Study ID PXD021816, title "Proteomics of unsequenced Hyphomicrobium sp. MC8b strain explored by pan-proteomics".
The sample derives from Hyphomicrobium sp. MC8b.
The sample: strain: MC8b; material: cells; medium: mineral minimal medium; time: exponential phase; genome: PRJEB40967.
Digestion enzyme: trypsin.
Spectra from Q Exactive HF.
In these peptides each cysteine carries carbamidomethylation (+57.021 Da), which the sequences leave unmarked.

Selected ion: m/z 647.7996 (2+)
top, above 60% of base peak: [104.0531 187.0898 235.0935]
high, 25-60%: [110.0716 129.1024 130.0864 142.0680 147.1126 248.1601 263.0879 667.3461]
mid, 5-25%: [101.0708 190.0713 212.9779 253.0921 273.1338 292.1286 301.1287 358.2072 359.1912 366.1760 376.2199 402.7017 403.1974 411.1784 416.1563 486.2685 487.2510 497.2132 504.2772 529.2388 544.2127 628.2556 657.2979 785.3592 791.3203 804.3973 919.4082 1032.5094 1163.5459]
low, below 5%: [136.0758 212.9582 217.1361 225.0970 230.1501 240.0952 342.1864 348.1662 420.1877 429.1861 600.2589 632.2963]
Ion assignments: 147.1126 (y1), 248.1601 (y2), 376.2199 (y3), 504.2772 (y4), 667.3461 (y5), 804.3973 (y6), 402.7017 (y6++), 1032.5094 (y8), 1163.5459 (y9), 263.0879 (b2), 628.2556 (b5), 791.3203 (b6), 129.1024 (y1-H2O), 130.0864 (y1-NH3), 230.1501 (y2-H2O), 358.2072 (y3-H2O), 359.1912 (y3-NH3), 486.2685 (y4-H2O), 487.2510 (y4-NH3), 235.0935 (a2), 600.2589 (a5), 225.0970 (int DH-CO), 253.0921 (int DH), 273.1338 (int HY-CO), 292.1286 (int YQ), 301.1287 (int HY), 366.1760 (int LDH), 416.1563 (int DHY), 420.1877 (int YQQ), 429.1861 (int HYQ), 497.2132 (int MLDH), 529.2388 (int LDHY), 544.2127 (int DHYQ), 101.0708 (Q immonium), 104.0531 (M immonium), 110.0716 (H immonium), 136.0758 (Y immonium)
Likeliest peptide: MMLDHYQQTK
Probability correct: 0.99
Chemical formula: C55H87N15O17S2; Monoisotopic mass: 1293.5846 Da; Mass error: +0.1 ppm; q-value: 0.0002; Observed mass: 1293.585 Da; Residues the ladder does not order: L3-D4